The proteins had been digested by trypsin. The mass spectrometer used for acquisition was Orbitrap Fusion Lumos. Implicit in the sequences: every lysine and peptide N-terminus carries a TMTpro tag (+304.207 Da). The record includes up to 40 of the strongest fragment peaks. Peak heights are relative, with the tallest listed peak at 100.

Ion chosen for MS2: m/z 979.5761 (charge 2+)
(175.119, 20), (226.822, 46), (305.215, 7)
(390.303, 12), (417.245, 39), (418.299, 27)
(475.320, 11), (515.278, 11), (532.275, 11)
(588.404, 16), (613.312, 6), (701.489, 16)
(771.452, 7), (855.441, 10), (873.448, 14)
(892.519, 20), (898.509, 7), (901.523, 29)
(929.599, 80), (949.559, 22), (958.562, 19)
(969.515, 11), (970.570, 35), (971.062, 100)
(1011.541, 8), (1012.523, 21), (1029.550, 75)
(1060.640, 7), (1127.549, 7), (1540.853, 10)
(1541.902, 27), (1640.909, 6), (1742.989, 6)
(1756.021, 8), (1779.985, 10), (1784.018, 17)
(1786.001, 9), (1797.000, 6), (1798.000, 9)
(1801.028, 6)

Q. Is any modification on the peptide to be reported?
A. No, there is none to report.

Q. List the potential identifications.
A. IGLLLDMPLRDIER - confident

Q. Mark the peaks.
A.
y1	175.12
cleaved tag	305.22
a1	390.30
y3	417.25
b1	418.30
b2	475.32
y8^2+	515.28
y4	532.28
b3	588.40
b4	701.49
b11^2+	771.45
b13^2+	892.52
y7	898.51
b6	929.60
precursor-H2O^2+	970.57
precursor-NH3^2+	971.06
y8-H2O	1011.54
y8-NH3	1012.52
y8	1029.55
b7	1060.64
y9-NH3	1127.55
y13	1540.85
b11	1541.90
b13	1784.02

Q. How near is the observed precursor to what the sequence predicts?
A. Against the calculated m/z of 979.5750, the error is +1.1 ppm.

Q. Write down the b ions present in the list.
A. b1, b2, b3, b4, b6, b7, b11 and b13.

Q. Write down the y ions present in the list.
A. y1, y3, y4, y7, y8 and y13.

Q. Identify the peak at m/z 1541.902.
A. The identity of the m/z 1541.902 peak is b11: the first 11 residues (IGLLLDMPLRD), charge 1+.